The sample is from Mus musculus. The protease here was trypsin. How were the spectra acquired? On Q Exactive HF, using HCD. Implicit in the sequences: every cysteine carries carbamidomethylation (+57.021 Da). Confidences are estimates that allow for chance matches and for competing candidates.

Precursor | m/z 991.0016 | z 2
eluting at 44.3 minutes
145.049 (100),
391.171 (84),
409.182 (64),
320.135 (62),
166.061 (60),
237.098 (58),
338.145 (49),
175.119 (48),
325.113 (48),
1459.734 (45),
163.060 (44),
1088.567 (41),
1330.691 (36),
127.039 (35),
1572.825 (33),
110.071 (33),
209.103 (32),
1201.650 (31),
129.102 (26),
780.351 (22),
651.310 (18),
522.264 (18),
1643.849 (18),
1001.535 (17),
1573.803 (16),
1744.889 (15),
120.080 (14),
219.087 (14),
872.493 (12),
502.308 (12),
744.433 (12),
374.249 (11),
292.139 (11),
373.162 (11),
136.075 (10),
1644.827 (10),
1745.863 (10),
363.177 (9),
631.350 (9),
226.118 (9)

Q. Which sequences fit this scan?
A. [Formyl]-HATALEELSEQLEQAKR (highly likely, 90%)

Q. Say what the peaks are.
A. Imm-H 110.071 | b1 166.061 | y1 175.119 | a2 209.103 | b2-H2O 219.087 | b2 237.098 | b3-H2O 320.135 | b3 338.145 | y3 374.249 | b4-H2O 391.171 | b4 409.182 | y4 502.308 | b5 522.264 | y5 631.350 | b6 651.310 | y6 744.433 | b7 780.351 | y7 872.493 | y8 1001.535 | y9 1088.567 | y10 1201.650 | y11 1330.691 | y12 1459.734 | y13 1572.825 | y14 1643.849 | y15 1744.889

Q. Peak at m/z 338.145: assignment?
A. At m/z 338.145: b3, corresponding to the first 3 residues (HAT), charge 1+.

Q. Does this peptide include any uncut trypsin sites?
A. It contains 1, located after K16.